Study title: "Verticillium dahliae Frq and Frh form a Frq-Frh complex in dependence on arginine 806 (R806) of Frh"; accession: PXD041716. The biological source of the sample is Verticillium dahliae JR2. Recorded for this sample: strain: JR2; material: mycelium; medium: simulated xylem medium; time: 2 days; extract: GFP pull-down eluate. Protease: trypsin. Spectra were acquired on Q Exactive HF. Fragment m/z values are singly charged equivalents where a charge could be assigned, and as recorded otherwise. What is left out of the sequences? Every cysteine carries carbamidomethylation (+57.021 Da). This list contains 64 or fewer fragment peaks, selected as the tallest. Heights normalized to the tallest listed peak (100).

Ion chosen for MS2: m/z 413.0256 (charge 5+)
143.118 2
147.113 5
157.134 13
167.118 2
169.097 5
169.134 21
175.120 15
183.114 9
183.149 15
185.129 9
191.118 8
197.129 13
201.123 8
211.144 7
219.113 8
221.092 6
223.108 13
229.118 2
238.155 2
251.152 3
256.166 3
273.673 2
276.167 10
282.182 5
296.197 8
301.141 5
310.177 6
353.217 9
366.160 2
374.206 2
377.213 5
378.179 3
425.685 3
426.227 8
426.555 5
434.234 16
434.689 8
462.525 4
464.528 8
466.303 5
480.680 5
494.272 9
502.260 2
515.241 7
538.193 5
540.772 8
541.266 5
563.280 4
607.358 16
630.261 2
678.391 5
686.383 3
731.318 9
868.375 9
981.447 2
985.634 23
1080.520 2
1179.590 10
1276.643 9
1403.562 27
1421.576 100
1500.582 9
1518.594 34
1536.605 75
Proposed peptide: AIAPIYGVPVVLHTDHCAK
Certainty: 0.99
Modified residues: only the fixed ones
Elemental formula: C94H149N25O25S
Monoisotopic mass: 2060.0877 Da
Precursor mass error: +1.9 ppm
Matched intensity: 23%
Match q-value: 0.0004
Protein match: Fructose-bisphosphate aldolase (BJF96_g46, A0A2J8D910)
Residues: 98-116
Precursor neutral mass: 2060.092 Da
Peak identities:
157.13	a2
1179.59	y10
868.38	y7
1276.64	y11
731.32	y6
185.13	b2
353.22	b4
540.77	y9++
296.20	VPV internal
434.69	y7++
426.23	y11+++
201.12	y2-NH3
515.24	y4
466.30	b5
282.18	IAP internal
147.11	y1
256.17	b3
425.69	y7-H2O++
686.38	b7
378.18	y3
238.16	b3-H2O
1080.52	y9
630.26	y5
366.16	y6++
981.45	y8
374.21	PIY internal
167.12	b2-H2O